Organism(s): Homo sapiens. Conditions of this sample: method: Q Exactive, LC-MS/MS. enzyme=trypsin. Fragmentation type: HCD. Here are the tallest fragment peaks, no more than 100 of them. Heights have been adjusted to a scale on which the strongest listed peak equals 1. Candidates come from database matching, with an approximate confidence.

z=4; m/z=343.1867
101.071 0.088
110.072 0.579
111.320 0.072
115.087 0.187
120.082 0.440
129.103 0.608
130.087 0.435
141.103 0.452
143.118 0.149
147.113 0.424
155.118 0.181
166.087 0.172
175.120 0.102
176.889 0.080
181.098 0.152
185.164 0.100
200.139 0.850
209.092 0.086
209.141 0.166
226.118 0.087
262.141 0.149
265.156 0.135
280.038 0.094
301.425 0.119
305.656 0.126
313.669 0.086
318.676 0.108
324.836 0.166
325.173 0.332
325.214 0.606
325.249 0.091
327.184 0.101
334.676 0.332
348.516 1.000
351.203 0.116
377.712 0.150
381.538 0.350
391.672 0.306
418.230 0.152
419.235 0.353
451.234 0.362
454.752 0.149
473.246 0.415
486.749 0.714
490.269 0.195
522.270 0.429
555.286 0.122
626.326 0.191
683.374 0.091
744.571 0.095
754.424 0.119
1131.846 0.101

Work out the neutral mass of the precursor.
1368.718 Da [(m/z − 1.00728) × 4].

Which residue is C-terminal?
It is lysine (K).

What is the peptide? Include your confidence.
#1 NIVAAM(+15.99)KAHGVDK: 0.99

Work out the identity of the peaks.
{"348.516": "y10^3", "200.139": "a2", "486.749": "y9^2", "129.103": "y1-H2O", "110.072": "imm(H)", "130.087": "y1-NH3", "522.270": "y10^2", "147.113": "y1", "451.234": "y8^2", "419.235": "y12^3", "381.538": "y11^3", "490.269": "y10-CH4SO^2", "626.326": "y6", "324.836": "y9^3", "418.230": "y4", "377.712": "y7^2", "262.141": "y2", "454.752": "y9-CH4SO^2", "555.286": "y5", "754.424": "y7", "313.669": "y6^2"}

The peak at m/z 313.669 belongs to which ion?
m/z: 313.669 | Ion: y6^2 | Description: the last 6 residues (AHGVDK), charge 2+

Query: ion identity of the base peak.
m/z 348.516, ion y10^3, the last 10 residues (AAMKAHGVDK), charge 3+.